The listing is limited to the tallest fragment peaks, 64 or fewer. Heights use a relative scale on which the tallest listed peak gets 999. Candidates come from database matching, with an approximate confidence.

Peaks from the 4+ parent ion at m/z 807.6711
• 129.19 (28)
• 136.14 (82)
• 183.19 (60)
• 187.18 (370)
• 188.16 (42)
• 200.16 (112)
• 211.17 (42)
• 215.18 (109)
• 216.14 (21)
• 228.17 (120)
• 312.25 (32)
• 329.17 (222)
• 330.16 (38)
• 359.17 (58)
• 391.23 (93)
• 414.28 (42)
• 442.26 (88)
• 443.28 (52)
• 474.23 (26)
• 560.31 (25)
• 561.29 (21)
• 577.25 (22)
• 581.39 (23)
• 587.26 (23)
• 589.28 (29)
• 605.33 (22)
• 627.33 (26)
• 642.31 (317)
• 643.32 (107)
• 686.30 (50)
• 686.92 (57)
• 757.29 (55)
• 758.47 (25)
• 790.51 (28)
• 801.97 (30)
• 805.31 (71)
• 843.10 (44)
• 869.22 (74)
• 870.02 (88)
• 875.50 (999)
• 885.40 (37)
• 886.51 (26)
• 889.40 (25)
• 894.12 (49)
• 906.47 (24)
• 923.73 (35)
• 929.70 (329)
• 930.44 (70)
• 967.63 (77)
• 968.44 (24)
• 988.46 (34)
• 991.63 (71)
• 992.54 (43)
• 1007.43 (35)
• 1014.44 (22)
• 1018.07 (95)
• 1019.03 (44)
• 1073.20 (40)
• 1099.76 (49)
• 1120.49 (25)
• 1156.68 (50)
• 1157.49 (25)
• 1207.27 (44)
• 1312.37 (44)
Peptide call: TINLYPLTNYTFGTKEPLFEKDPSVPSR 0.99
Mods: none
Calculated monoisotopic mass: 3226.6550 Da
Error: +0.1 ppm
Share of listed intensity explained: 66%
Backbone bonds with an ion: 16 of 27
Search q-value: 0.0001
What each peak is: immonium Y = 136.14 | a2 = 187.18 | b2 = 215.18 | b3 = 329.17 | y3 = 359.17 | a4 = 414.28 | b4 = 442.26 | y10^2 = 581.39 | b5-18 = 587.26 | b5 = 605.33 | y6 = 642.31 | y6 13C = 643.32 | y12^2 = 686.30 | y7 = 757.29 | y7 13C = 758.47 | y23^3 = 875.50 | y16^2 = 894.12 | y24^3 = 929.70 | y17^2 = 967.63 | y9 = 1014.44 | y18^2 = 1018.07 | y19^2 = 1099.76 | y20^2 = 1156.68 | y21^2 = 1207.27 | y23^2 = 1312.37

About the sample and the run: The study covers Drosophila melanogaster and Homo sapiens. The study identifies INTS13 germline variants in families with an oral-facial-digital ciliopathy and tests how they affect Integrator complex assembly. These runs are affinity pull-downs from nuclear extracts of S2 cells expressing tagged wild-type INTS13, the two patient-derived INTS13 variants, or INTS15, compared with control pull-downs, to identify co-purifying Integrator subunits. Peptides were produced with trypsin as the protease. Acquisition instrument: Orbitrap Fusion. Fragment masses are of low resolution, good to about 0.5 m/z.